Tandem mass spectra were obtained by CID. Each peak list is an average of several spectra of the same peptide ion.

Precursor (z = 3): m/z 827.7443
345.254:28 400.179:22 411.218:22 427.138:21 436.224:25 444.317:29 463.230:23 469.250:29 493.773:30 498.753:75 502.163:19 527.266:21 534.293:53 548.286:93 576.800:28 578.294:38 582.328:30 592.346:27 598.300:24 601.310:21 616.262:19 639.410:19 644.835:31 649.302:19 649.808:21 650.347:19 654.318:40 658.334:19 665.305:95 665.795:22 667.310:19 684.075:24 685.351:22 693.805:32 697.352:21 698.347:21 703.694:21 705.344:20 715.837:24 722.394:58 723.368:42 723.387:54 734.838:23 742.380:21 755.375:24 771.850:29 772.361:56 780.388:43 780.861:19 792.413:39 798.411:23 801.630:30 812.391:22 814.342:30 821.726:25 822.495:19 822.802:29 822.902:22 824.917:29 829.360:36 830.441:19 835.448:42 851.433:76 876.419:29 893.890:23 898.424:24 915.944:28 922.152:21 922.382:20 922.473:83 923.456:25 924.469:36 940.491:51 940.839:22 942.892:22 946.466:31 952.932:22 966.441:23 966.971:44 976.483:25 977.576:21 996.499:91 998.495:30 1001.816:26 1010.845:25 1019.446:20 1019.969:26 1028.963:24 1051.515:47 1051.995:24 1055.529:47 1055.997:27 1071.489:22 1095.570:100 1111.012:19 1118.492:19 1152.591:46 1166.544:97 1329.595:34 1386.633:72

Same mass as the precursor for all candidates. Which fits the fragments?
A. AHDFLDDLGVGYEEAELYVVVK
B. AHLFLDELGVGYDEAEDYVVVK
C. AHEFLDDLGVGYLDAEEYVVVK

Choice B, AHLFLDELGVGYDEAEDYVVVK.

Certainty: 0.99
Interpreted peaks:
- 345.254: y3+
- 444.317: y4+
- 469.250: b4+
- 498.753: b9++
- 548.286: b10++
- 576.800: b11++
- 582.328: b5+
- 658.334: b12++
- 665.305: y11++
- 665.795: y11++ 13C
- 693.805: y12++
- 697.352: b6+
- 715.837: b13++
- 722.394: y6+
- 723.387: y6+ 13C
- 734.838: y13-NH3++
- 771.850: y14++
- 821.726: precursor-H2O+++
- 851.433: y7+
- 922.473: y8+
- 996.499: b9+
- 1019.446: b18++
- 1051.515: y9+
- 1071.489: y19-H2O++
- 1095.570: b10+
- 1118.492: b20++
- 1152.591: b11+
- 1166.544: y10+
- 1329.595: y11+
- 1386.633: y12+